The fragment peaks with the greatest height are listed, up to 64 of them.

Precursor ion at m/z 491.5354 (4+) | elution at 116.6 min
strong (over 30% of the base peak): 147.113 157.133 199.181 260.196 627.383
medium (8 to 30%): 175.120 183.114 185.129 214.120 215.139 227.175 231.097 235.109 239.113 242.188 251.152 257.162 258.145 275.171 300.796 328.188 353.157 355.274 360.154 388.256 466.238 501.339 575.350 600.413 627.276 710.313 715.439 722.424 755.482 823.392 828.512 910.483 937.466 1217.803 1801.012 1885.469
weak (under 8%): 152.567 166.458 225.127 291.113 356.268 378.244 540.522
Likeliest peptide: ALNTHIEDLKLDVLLQK - secure
Mods: none
Chemical formula: C88H151N23O27
Calculated mass: 1962.1150 Da
Precursor mass error: -1.3 ppm
Explained intensity: 38%
Bond coverage: 8 of 16
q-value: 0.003
Stretches of unproven order: A1-L2, N3-K10
Assigned peaks:
- 147.113: y1
- 157.133: a2
- 185.129: b2
- 257.162: y2-18
- 258.145: y2-17
- 275.171: y2
- 328.188: internal LDV
- 353.157: internal NTH
- 388.256: y3
- 466.238: internal LNTH
- 501.339: y4
- 600.413: y5
- 715.439: y6
- 828.512: y7

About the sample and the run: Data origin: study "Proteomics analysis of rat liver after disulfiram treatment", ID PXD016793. Sample source (organism): Rattus norvegicus. Recorded for this sample: strain: Sprague-Dawley; material: liver; treatment: none (standard diet alone); dose: 0 mg/kg body weight; medium: standard diet; time: 12 weeks. Proteins were cut into peptides with trypsin. MS instrument: Q Exactive | fragmentation: HCD.